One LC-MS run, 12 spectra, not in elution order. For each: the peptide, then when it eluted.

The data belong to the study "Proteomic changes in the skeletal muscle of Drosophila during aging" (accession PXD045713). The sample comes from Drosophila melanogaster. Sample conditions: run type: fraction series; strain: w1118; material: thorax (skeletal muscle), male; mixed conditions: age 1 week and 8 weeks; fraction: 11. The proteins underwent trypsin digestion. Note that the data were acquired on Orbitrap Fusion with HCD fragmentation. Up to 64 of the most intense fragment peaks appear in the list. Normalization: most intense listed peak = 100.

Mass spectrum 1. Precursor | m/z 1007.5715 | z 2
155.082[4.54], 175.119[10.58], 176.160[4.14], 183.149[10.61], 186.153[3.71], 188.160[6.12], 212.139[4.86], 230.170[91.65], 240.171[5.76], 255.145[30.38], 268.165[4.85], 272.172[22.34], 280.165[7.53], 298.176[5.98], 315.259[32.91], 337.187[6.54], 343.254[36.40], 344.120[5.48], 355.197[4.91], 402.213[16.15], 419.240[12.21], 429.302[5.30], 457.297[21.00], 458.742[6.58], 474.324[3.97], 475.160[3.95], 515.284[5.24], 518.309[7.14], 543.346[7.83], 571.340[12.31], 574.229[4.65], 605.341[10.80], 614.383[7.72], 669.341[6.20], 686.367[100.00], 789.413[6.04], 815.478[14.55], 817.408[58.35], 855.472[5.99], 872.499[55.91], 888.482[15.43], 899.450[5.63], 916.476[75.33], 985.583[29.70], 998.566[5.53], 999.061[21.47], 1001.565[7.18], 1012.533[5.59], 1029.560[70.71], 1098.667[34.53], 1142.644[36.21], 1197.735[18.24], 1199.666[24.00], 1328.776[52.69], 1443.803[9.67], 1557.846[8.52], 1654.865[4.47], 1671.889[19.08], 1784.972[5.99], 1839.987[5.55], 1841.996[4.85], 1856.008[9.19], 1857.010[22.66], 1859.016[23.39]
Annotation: 175.119 (y(1) +R); 272.172 (y(2) +P); 419.240 (y(3) +F); 518.309 (y(4) +V); 605.341 (y(5) +S); 815.478 (y(7) +PI); 872.499 (y(8) +G); 985.583 (y(9) +I); 1098.667 (y(10) +L); 1197.735 (y(11) +V); 1328.776 (y(12) +M); 1443.803 (y(13) +D); 1557.846 (y(14) +N); 1671.889 (y(15) +N); 343.254 (b(1) +[+229.1629]-L); 457.297 (b(2) +N); 571.340 (b(3) +N); 686.367 (b(4) +D); 817.408 (b(5) +M); 916.476 (b(6) +V); 1029.560 (b(7) +L); 1142.644 (b(8) +I); 1199.666 (b(9) +G); 255.145 (y(2)-NH3); 402.213 (y(3)-NH3); 855.472 (y(8)-NH3); 1654.865 (y(15)-NH3); 669.341 (b(4)-NH3); 899.450 (b(6)-NH3); 1012.533 (b(7)-NH3); 315.259 (a(1)); 429.302 (a(2)); 543.346 (a(3)); 789.413 (a(5)); 888.482 (a(6)); 1001.565 (a(7)); 998.566 (precursor-H2O(2+)); 999.061 (precursor-NH3(2+)); 155.082 (internal GP); 268.165 (internal IGP); 280.165 (internal PIS-H2O); 298.176 (internal PIS); 344.120 (internal NND); 355.197 (internal GPIS); 475.160 (internal NNDM); 230.170 (intact tag)
Ranking:
#1 [+229.1629]-LNNDMVLIGPISVFPR (99%)
tR = 134.8 min

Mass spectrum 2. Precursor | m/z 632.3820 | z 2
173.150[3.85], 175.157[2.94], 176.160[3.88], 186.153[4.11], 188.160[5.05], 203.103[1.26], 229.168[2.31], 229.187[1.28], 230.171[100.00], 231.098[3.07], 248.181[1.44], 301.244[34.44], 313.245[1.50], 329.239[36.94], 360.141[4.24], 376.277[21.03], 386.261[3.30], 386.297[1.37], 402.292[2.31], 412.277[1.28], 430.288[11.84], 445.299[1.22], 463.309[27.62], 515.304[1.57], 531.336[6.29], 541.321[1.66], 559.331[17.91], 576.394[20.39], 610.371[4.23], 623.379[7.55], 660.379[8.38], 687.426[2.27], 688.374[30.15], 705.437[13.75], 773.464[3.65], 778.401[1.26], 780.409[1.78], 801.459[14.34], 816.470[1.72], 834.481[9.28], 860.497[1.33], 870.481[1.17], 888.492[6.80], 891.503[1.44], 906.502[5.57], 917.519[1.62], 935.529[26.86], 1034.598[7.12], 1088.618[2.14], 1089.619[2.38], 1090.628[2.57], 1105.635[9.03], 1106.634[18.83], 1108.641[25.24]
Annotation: 376.277 (y(1) +K[+229.1629]); 463.309 (y(2) +S); 576.394 (y(3) +L); 705.437 (y(4) +E); 834.481 (y(5) +E); 935.529 (y(6) +T); 329.239 (b(1) +[+229.1629]-V); 430.288 (b(2) +T); 559.331 (b(3) +E); 688.374 (b(4) +E); 801.459 (b(5) +L); 888.492 (b(6) +S); 445.299 (y(2)-H2O); 687.426 (y(4)-H2O); 816.470 (y(5)-H2O); 917.519 (y(6)-H2O); 412.277 (b(2)-H2O); 541.321 (b(3)-H2O); 870.481 (b(6)-H2O); 301.244 (a(1)); 402.292 (a(2)); 531.336 (a(3)); 660.379 (a(4)); 773.464 (a(5)); 860.497 (a(6)); 623.379 (precursor-H2O(2+)); 203.103 (internal TE-CO); 231.098 (internal TE); 360.141 (internal TEE); 230.171 (intact tag)
Ranking:
#1 [+229.1629]-VTEELSK[+229.1629] (99%)
tR = 40.8 min

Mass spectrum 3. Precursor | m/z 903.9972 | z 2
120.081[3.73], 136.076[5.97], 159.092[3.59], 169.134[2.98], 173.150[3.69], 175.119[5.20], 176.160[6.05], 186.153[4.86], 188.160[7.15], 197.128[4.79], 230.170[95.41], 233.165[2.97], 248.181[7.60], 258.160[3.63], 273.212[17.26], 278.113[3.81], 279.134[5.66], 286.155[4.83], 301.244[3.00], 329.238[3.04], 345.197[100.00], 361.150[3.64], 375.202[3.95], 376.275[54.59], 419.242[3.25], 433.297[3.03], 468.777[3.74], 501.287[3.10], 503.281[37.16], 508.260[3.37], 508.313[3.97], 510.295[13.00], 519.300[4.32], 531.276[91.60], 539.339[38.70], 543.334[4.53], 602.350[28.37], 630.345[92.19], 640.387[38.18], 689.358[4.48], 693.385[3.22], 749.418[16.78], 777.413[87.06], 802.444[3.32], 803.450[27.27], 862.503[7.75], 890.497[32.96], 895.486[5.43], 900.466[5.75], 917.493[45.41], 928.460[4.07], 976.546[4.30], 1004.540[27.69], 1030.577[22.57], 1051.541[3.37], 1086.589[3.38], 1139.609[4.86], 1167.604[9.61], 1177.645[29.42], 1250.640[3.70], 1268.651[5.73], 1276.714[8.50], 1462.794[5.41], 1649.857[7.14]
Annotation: 376.275 (y(1) +K[+229.1629]); 539.339 (y(2) +Y); 640.387 (y(3) +T); 803.450 (y(4) +Y); 917.493 (y(5) +N); 1030.577 (y(6) +I); 1177.645 (y(7) +F); 1276.714 (y(8) +V); 1462.794 (y(9) +W); 345.197 (b(1) +[+229.1629]-D); 531.276 (b(2) +W); 630.345 (b(3) +V); 777.413 (b(4) +F); 890.497 (b(5) +I); 1004.540 (b(6) +N); 1167.604 (b(7) +Y); 1268.651 (b(8) +T); 900.466 (y(5)-NH3); 1250.640 (b(8)-H2O); 503.281 (a(2)); 602.350 (a(3)); 749.418 (a(4)); 862.503 (a(5)); 976.546 (a(6)); 1139.609 (a(7)); 895.486 (precursor-NH3(2+)); 258.160 (internal WV-CO); 278.113 (internal NY); 286.155 (internal WV); 375.202 (internal FIN); 120.081 (immonium F); 136.076 (immonium Y); 159.092 (immonium W); 230.170 (intact tag)
Ranking:
#1 [+229.1629]-DWVFINYTYK[+229.1629] (99%)
tR = 107.3 min

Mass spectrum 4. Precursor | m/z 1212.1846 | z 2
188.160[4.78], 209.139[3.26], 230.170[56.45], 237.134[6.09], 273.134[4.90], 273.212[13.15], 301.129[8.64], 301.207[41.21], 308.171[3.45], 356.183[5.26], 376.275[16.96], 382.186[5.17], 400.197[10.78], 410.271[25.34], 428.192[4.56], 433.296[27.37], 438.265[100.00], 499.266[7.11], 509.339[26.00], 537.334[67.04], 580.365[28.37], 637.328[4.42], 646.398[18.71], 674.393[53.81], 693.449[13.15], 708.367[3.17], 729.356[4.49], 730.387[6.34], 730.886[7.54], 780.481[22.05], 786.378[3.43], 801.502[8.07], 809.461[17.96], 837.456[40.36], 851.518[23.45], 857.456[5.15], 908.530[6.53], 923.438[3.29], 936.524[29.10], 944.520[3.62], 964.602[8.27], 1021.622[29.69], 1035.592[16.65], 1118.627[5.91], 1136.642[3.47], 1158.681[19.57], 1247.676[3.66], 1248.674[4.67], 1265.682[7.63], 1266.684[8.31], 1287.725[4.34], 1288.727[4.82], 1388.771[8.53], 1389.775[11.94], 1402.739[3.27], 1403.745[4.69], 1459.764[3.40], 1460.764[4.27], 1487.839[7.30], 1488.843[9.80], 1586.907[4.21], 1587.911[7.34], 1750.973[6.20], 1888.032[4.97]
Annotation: 376.275 (y(1) +K[+229.1629]); 433.296 (y(2) +G); 580.365 (y(3) +F); 693.449 (y(4) +L); 780.481 (y(5) +S); 851.518 (y(6) +A); 964.602 (y(7) +I); 1021.622 (y(8) +G); 1158.681 (y(9) +H); 1287.725 (y(10) +E); 1388.771 (y(11) +T); 1487.839 (y(12) +V); 1586.907 (y(13) +V); 301.207 (b(1) +[+229.1629]-A); 438.265 (b(2) +H); 537.334 (b(3) +V); 674.393 (b(4) +H); 837.456 (b(5) +Y); 936.524 (b(6) +V); 1035.592 (b(7) +V); 1136.642 (b(8) +T); 1265.682 (b(9) +E); 1402.739 (b(10) +H); 1459.764 (b(11) +G); 730.387 (b(11)(2+)); 1118.627 (b(8)-H2O); 1247.676 (b(9)-H2O); 273.212 (a(1)); 410.271 (a(2)); 509.339 (a(3)); 646.398 (a(4)); 809.461 (a(5)); 908.530 (a(6)); 209.139 (internal HV-CO); 237.134 (internal HV); 273.134 (internal HY-CO); 301.129 (internal HY); 308.171 (internal HGI); 400.197 (internal VHY); 499.266 (internal VHYV); 230.170 (intact tag); 730.886 (b(11)(2+) isotope); 1248.674 (b(9)-H2O isotope); 1266.684 (b(9) isotope); 1288.727 (y(10) isotope); 1389.775 (y(11) isotope); 1403.745 (b(10) isotope); 1460.764 (b(11) isotope); 1488.843 (y(12) isotope); 1587.911 (y(13) isotope)
Ranking:
#1 [+229.1629]-AHVHYVVTEHGIASLFGK[+229.1629] (99%)
tR = 70.1 min

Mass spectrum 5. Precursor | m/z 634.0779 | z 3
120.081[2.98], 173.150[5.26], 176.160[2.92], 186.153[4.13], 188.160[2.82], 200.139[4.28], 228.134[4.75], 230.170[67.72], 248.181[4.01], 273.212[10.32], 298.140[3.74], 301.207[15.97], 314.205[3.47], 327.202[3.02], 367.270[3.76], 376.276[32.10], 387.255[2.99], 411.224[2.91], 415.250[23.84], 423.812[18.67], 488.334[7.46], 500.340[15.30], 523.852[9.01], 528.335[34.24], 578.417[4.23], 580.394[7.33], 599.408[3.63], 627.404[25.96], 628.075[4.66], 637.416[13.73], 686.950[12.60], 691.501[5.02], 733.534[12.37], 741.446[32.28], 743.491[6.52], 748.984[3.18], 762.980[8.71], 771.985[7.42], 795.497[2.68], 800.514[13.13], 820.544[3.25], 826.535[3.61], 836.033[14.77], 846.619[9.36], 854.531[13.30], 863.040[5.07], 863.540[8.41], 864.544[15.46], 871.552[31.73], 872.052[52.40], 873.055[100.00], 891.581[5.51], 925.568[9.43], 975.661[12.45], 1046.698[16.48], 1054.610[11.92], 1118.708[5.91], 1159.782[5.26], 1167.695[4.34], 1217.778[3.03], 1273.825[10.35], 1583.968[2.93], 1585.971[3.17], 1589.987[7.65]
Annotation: 376.276 (y(1) +K[+229.1629]); 733.534 (y(2) +K[+229.1629]); 367.270 (y(2)(2+)); 846.619 (y(3) +L); 423.812 (y(3)(2+)); 975.661 (y(4) +E); 488.334 (y(4)(2+)); 1046.698 (y(5) +A); 523.852 (y(5)(2+)); 1159.782 (y(6) +L); 580.394 (y(6)(2+)); 1273.825 (y(7) +N); 637.416 (y(7)(2+)); 686.950 (y(8)(2+) +V); 743.491 (y(9)(2+) +L); 800.514 (y(10)(2+) +N); 301.207 (b(1) +[+229.1629]-A); 415.250 (b(2) +N); 528.335 (b(3) +L); 627.404 (b(4) +V); 741.446 (b(5) +N); 854.531 (b(6) +L); 925.568 (b(7) +A); 1054.610 (b(8) +E); 1167.695 (b(9) +L); 762.980 (b(10)(2+) +K[+229.1629]); 273.212 (a(1)); 387.255 (a(2)); 500.340 (a(3)); 599.408 (a(4)); 826.535 (a(6)); 628.075 (precursor-H2O(3+)); 200.139 (internal NL-CO); 228.134 (internal NL); 327.202 (internal NLV); 230.170 (intact tag)
Ranking:
#1 [+229.1629]-ANLVNLAELK[+229.1629]K[+229.1629] (99%)
tR = 85.1 min

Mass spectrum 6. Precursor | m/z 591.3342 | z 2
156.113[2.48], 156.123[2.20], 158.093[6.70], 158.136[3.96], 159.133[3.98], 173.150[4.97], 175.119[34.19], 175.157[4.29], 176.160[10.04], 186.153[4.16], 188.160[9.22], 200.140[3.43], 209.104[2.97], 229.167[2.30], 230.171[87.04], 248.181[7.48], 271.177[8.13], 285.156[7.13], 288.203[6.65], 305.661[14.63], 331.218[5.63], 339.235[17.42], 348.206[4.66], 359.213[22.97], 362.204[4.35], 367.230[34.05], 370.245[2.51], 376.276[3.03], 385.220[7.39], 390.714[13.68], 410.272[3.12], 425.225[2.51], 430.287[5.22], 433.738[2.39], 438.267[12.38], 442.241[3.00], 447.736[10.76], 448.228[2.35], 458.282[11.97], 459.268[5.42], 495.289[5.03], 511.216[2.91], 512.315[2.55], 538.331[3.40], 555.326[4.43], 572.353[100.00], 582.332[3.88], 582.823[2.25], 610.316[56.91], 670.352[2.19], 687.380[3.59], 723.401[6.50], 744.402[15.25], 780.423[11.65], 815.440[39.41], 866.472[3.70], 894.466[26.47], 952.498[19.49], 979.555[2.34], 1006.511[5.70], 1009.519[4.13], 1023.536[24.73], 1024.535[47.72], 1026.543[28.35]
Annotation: 175.119 (y(1) +R); 288.203 (y(2) +I); 459.268 (y(4) +GN); 572.353 (y(5) +L); 687.380 (y(6) +D); 744.402 (y(7) +G); 815.440 (y(8) +A); 367.230 (b(1) +[+229.1629]-H); 438.267 (b(2) +A); 495.289 (b(3) +G); 610.316 (b(4) +D); 305.661 (b(4)(2+)); 723.401 (b(5) +L); 362.204 (b(5)(2+)); 780.423 (b(6) +G); 390.714 (b(6)(2+)); 894.466 (b(7) +N); 447.736 (b(7)(2+)); 158.093 (y(1)-NH3); 271.177 (y(2)-NH3); 385.220 (y(3)-NH3); 442.241 (y(4)-NH3); 555.326 (y(5)-NH3); 670.352 (y(6)-NH3); 339.235 (a(1)); 410.272 (a(2)); 866.472 (a(7)); 582.332 (precursor-H2O(2+)); 582.823 (precursor-NH3(2+)); 285.156 (internal LGN); 230.171 (intact tag)
Ranking:
#1 [+229.1629]-HAGDLGNIR (99%)
tR = 29.2 min

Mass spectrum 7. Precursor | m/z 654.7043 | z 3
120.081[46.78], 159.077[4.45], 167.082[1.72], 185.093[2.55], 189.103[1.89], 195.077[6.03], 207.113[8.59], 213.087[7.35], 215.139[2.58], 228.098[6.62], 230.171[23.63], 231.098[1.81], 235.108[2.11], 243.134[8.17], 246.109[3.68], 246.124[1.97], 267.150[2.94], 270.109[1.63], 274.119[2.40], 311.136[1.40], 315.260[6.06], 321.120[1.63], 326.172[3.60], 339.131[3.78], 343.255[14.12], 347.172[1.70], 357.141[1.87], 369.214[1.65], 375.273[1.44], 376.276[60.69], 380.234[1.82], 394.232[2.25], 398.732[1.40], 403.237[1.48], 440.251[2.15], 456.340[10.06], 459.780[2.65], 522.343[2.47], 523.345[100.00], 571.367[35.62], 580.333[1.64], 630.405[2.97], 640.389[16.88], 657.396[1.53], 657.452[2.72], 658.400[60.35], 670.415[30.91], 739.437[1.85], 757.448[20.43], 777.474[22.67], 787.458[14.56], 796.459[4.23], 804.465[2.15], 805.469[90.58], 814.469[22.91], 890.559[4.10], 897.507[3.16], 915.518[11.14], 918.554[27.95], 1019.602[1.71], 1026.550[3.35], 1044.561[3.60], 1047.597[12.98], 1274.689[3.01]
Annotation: 376.276 (y(1) +K[+229.1629]); 523.345 (y(2) +F); 670.415 (y(3) +F); 757.448 (y(4) +S); 814.469 (y(5) +G); 915.518 (y(6) +T); 1044.561 (y(7) +E); 343.255 (b(1) +[+229.1629]-I); 456.340 (b(2) +I); 571.367 (b(3) +D); 658.400 (b(4) +S); 805.469 (b(5) +F); 918.554 (b(6) +L); 1047.597 (b(7) +E); 739.437 (y(4)-H2O); 796.459 (y(5)-H2O); 398.732 (y(5)-H2O(2+)); 897.507 (y(6)-H2O); 1026.550 (y(7)-H2O); 640.389 (b(4)-H2O); 787.458 (b(5)-H2O); 1274.689 (b(10)-H2O); 315.260 (a(1)); 630.405 (a(4)); 777.474 (a(5)); 890.559 (a(6)); 1019.602 (a(7)); 159.077 (internal TG); 207.113 (internal SF-CO); 213.087 (internal ET-H2O); 215.139 (internal LE-CO); 228.098 (internal TGS-H2O); 231.098 (internal ET); 235.108 (internal SF); 243.134 (internal LE); 246.109 (internal TGS); 120.081 (immonium F); 230.171 (intact tag)
Ranking:
#1 [+229.1629]-IIDSFLETGSFFK[+229.1629] (99%)
tR = 140.9 min

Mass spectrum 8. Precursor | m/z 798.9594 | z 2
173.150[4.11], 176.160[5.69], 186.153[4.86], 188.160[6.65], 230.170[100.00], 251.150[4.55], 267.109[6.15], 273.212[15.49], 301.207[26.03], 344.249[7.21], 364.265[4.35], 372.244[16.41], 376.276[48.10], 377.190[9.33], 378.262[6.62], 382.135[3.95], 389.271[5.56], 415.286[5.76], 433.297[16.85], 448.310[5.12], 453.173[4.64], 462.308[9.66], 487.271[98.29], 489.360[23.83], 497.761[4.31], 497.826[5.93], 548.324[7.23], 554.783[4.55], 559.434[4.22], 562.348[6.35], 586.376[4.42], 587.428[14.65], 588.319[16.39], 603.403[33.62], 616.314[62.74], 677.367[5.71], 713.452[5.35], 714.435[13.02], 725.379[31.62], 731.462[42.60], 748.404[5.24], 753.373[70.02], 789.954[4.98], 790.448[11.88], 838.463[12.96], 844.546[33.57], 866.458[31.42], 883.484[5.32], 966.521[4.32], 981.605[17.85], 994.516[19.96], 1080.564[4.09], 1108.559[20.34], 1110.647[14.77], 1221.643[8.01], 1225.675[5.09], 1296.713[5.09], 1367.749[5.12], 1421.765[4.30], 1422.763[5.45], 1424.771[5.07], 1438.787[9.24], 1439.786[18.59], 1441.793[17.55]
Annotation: 376.276 (y(1) +K[+229.1629]); 489.360 (y(2) +L); 603.403 (y(3) +N); 731.462 (y(4) +Q); 844.546 (y(5) +L); 981.605 (y(6) +H); 1110.647 (y(7) +E); 1225.675 (y(8) +D); 1296.713 (y(9) +A); 301.207 (b(1) +[+229.1629]-A); 372.244 (b(2) +A); 487.271 (b(3) +D); 616.314 (b(4) +E); 753.373 (b(5) +H); 377.190 (b(5)(2+)); 866.458 (b(6) +L); 994.516 (b(7) +Q); 497.761 (b(7)(2+)); 1108.559 (b(8) +N); 554.783 (b(8)(2+)); 1221.643 (b(9) +L); 586.376 (y(3)-NH3); 713.452 (y(4)-H2O); 714.435 (y(4)-NH3); 273.212 (a(1)); 344.249 (a(2)); 588.319 (a(4)); 725.379 (a(5)); 838.463 (a(6)); 966.521 (a(7)); 1080.564 (a(8)); 789.954 (precursor-H2O(2+)); 790.448 (precursor-NH3(2+)); 251.150 (internal HL); 267.109 (internal EH); 382.135 (internal DEH); 453.173 (internal ADEH); 230.170 (intact tag)
Ranking:
#1 [+229.1629]-AADEHLQNLK[+229.1629] (99%)
tR = 34.3 min

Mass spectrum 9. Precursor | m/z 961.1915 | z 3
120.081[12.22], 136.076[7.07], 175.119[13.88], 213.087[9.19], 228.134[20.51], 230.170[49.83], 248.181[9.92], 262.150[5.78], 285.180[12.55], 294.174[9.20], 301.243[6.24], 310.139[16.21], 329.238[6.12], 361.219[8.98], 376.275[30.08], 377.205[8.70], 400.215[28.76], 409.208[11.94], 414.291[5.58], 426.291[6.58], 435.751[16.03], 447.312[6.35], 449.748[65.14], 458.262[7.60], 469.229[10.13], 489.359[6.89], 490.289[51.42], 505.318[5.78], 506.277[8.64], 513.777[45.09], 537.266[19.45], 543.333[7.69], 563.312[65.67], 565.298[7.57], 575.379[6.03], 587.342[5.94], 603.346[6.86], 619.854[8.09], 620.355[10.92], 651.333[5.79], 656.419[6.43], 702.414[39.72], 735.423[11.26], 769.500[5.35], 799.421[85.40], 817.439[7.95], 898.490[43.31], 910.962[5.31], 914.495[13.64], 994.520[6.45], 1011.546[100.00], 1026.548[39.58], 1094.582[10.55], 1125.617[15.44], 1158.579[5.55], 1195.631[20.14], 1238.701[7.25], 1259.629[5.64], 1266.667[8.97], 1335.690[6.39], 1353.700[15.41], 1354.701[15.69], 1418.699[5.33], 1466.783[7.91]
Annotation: 175.119 (y(1) +R); 262.150 (y(2) +S); 361.219 (y(3) +V); 603.346 (y(5) +LE); 702.414 (y(6) +V); 817.439 (y(7) +D); 914.495 (y(8) +P); 1011.546 (y(9) +P); 506.277 (y(9)(2+)); 1158.579 (y(10) +M[+15.9949]); 1259.629 (y(11) +T); 377.205 (b(1) +[+229.1629]-M[+15.9949]); 490.289 (b(2) +L); 587.342 (b(3) +P); 799.421 (b(5) +PD); 898.490 (b(6) +V); 1026.548 (b(7) +Q); 1125.617 (b(8) +V); 1238.701 (b(9) +I); 400.215 (y(7)-H2O(2+)); 994.520 (y(9)-NH3); 1094.582 (y(10)-CH4SO); 1195.631 (y(11)-CH4SO); 1266.667 (y(12)-CH4SO); 1353.700 (y(13)-CH4SO); 1466.783 (y(14)-CH4SO); 426.291 (b(2)-CH4SO); 735.423 (b(5)-CH4SO); 213.087 (internal PD); 228.134 (internal VQ); 310.139 (internal PPD); 409.208 (internal PPDV); 537.266 (internal PPDVQ); 651.333 (internal PPDVLE); 230.170 (intact tag); 1354.701 (y(13)-CH4SO isotope)
Ranking:
#1 [+229.1629]-M[+15.9949]LPPDVQVILLSATM[+15.9949]PPDVLEVSR (99%)
tR = 143.0 min

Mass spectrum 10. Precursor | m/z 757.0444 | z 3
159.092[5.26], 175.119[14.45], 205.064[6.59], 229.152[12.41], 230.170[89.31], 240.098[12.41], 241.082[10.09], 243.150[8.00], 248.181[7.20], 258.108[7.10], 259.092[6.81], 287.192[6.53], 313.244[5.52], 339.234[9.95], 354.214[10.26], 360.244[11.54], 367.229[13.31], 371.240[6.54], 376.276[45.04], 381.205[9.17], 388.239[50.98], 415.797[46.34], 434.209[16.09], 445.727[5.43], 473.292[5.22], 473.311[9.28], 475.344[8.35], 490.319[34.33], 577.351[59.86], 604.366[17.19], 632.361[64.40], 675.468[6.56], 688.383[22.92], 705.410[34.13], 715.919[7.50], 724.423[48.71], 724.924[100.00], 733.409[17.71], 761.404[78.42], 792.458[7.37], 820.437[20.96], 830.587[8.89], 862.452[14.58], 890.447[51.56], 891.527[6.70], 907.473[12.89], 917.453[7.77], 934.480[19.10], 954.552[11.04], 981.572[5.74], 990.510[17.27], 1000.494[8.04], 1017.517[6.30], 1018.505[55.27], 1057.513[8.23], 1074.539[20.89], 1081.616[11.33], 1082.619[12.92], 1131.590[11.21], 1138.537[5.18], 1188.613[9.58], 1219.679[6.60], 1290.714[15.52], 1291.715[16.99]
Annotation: 376.276 (y(1) +K[+229.1629]); 490.319 (y(2) +N); 577.351 (y(3) +S); 705.410 (y(4) +Q); 820.437 (y(5) +D); 934.480 (y(6) +N); 1138.537 (y(8) +GM[+15.9949]); 287.192 (b(1) +[+229.1629]-G); 388.239 (b(2) +T); 632.361 (b(4) +PF); 761.404 (b(5) +E); 890.447 (b(6) +E); 1018.505 (b(7) +Q); 1131.590 (b(8) +L); 1188.613 (b(9) +G); 473.292 (y(2)-NH3); 688.383 (y(4)-NH3); 917.453 (y(6)-NH3); 1017.517 (y(7)-CH4SO); 1074.539 (y(8)-CH4SO); 1000.494 (b(7)-H2O); 360.244 (a(2)); 604.366 (a(4)); 733.409 (a(5)); 862.452 (a(6)); 990.510 (a(7)); 205.064 (internal GM[+15.9949]); 240.098 (internal EQ-H2O); 241.082 (internal EE-H2O); 258.108 (internal EQ); 259.092 (internal EE); 230.170 (intact tag)
Ranking:
#1 [+229.1629]-GTPFEEQLGM[+15.9949]NDQSNK[+229.1629] (99%)
tR = 49.7 min

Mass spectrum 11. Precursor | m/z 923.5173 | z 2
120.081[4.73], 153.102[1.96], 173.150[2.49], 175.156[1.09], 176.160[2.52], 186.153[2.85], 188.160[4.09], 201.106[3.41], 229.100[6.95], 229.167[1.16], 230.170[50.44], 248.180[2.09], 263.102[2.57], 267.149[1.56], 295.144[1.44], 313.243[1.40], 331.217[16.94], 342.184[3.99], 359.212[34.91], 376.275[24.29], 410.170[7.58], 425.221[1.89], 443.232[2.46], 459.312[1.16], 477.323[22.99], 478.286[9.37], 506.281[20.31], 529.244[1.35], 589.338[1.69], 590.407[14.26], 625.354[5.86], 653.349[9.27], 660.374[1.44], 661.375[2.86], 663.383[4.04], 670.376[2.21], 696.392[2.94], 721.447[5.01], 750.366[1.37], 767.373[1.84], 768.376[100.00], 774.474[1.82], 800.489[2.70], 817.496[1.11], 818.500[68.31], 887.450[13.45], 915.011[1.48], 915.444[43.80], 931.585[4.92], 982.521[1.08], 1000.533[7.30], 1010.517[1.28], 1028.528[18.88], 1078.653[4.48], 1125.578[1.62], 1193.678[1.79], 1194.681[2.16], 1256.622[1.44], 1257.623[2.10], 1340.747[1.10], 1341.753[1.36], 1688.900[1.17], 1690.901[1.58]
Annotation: 376.275 (y(1) +K[+229.1629]); 477.323 (y(2) +T); 590.407 (y(3) +L); 721.447 (y(4) +M); 818.500 (y(5) +P); 931.585 (y(6) +I); 1078.653 (y(7) +F); 1193.678 (y(8) +D); 1340.747 (y(9) +F); 359.212 (b(1) +[+229.1629]-E); 506.281 (b(2) +F); 653.349 (b(3) +F); 768.376 (b(4) +D); 915.444 (b(5) +F); 1028.528 (b(6) +I); 1125.578 (b(7) +P); 1256.622 (b(8) +M); 459.312 (y(2)-H2O); 800.489 (y(5)-H2O); 750.366 (b(4)-H2O); 1010.517 (b(6)-H2O); 331.217 (a(1)); 478.286 (a(2)); 625.354 (a(3)); 887.450 (a(5)); 1000.533 (a(6)); 201.106 (internal PM-CO); 229.100 (internal PM); 263.102 (internal FD); 267.149 (internal FF-CO); 295.144 (internal FF); 342.184 (internal IPM); 410.170 (internal FFD); 443.232 (internal PMLT); 120.081 (immonium F); 230.170 (intact tag); 1194.681 (y(8) isotope); 1257.623 (b(8) isotope); 1341.753 (y(9) isotope)
Ranking:
#1 [+229.1629]-EFFDFIPMLTK[+229.1629] (99%)
tR = 143.3 min

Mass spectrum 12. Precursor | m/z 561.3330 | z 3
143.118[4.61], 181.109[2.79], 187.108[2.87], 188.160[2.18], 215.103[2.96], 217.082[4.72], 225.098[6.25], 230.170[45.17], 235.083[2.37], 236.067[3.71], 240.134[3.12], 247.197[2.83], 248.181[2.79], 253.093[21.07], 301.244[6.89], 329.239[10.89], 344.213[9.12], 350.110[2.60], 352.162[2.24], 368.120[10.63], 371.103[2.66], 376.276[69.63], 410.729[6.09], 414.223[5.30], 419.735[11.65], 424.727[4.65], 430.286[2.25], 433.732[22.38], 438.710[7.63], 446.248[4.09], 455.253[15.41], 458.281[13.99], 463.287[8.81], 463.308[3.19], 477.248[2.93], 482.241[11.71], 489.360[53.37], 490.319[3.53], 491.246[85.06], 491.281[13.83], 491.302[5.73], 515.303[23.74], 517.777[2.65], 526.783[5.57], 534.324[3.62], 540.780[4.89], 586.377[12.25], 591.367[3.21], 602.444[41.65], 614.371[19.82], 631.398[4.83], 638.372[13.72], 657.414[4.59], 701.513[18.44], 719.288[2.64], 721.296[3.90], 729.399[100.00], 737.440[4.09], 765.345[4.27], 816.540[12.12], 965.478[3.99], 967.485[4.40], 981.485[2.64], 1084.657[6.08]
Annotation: 376.276 (y(1) +K[+229.1629]); 489.360 (y(2) +I); 602.444 (y(3) +L); 701.513 (y(4) +V); 816.540 (y(5) +D); 329.239 (b(1) +[+229.1629]-V); 458.281 (b(2) +E); 515.303 (b(3) +G); 614.371 (b(4) +V); 729.399 (b(5) +D); 433.732 (b(6)(2+) +H); 981.485 (b(7) +D); 491.246 (b(7)(2+)); 540.780 (b(8)(2+) +V); 424.727 (b(6)-H2O(2+)); 482.241 (b(7)-H2O(2+)); 301.244 (a(1)); 430.286 (a(2)); 586.377 (a(4)); 187.108 (internal VD-CO); 215.103 (internal VD); 225.098 (internal DH-CO); 253.093 (internal DH); 352.162 (internal VDH); 368.120 (internal DHD); 230.170 (intact tag)
Ranking:
#1 [+229.1629]-VEGVDHDVLIK[+229.1629] (99%)
tR = 54.4 min